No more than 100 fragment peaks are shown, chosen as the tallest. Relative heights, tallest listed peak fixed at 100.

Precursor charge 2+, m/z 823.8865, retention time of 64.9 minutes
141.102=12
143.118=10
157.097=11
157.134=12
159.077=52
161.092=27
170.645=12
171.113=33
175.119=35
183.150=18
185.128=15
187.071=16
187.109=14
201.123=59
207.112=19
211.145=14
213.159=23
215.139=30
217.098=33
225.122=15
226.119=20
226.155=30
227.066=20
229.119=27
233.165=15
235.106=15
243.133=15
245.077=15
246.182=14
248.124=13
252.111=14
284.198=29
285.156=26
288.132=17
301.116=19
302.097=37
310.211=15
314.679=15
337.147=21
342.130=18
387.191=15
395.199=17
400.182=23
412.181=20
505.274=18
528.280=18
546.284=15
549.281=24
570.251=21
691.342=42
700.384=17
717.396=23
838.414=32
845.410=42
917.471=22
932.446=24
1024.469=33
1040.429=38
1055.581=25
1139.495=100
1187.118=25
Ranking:
1) VGQDKYFGEDIFSAA [almost certain, 99%]
Mods: none; Precursor error: -2.4 ppm; Explained intensity: 29%; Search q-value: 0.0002; Neutral mass: 1645.758 Da; Order not fixed by the main ion series: V1-G2, G8-E9
Matched peaks: 157.097 is b2, 161.092 is y2, 248.124 is y3, 285.156 is b3, 301.116 is GQD internal, 302.097 is GED internal, 395.199 is y4, 400.182 is b4, 528.280 is b5, 570.251 is b10++, 691.342 is b6, 838.414 is b7, 1024.469 is b9, 1139.495 is b10

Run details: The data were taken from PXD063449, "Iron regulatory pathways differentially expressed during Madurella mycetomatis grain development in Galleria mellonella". Taxon: Madurella mycetomatis. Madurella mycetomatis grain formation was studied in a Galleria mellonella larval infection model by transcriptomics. Experimental condition: strain: MM55; material: mycelia; treatment: iron limitation; time: 7 days; medium: iron-deplete yeast nitrogen base with glucose and glutamine, pH 6.5; extract: SDS lysate, FASP tryptic digest. The proteins were cleaved with trypsin. The spectra come from Q Exactive, and fragmentation was by HCD.